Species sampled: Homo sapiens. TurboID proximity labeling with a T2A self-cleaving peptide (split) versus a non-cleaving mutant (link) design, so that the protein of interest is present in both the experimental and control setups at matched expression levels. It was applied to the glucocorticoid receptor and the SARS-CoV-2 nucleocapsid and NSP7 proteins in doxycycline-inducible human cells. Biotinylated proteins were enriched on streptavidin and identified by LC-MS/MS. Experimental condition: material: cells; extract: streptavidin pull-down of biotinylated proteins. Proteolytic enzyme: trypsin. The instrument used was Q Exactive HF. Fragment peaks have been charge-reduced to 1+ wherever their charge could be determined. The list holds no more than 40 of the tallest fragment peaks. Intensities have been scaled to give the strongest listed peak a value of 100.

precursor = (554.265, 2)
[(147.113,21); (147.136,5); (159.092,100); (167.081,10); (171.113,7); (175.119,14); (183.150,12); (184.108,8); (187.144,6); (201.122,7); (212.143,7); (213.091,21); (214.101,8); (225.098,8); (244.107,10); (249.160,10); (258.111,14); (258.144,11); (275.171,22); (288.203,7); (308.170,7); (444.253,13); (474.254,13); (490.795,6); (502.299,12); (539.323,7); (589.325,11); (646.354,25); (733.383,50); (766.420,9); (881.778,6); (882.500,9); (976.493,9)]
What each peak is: y1 = 147.113; y3 = 275.171; y6 = 502.299; y7 = 589.325; y8 = 646.354; y9 = 733.383; y11 = 976.493; y2-NH3 = 201.122; y3-NH3 = 258.144; int(GL) = 171.113; int(GW) = 244.107; imm. W = 159.092
First choice: MGWSGSGGLGAK
Confidence in the match: 99%
Modifications: none
Monoisotopic mass: 1106.5179 Da
Matched intensity: 59%
Cleavages seen: 7 of 11
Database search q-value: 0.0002
From protein: Calcium homeostasis endoplasmic reticulum protein (CHERP, Q8IWX8)
Protein positions: 852-863
Species: Homo sapiens
Order taken from the database: G2-W3, G7-L9, G10-A11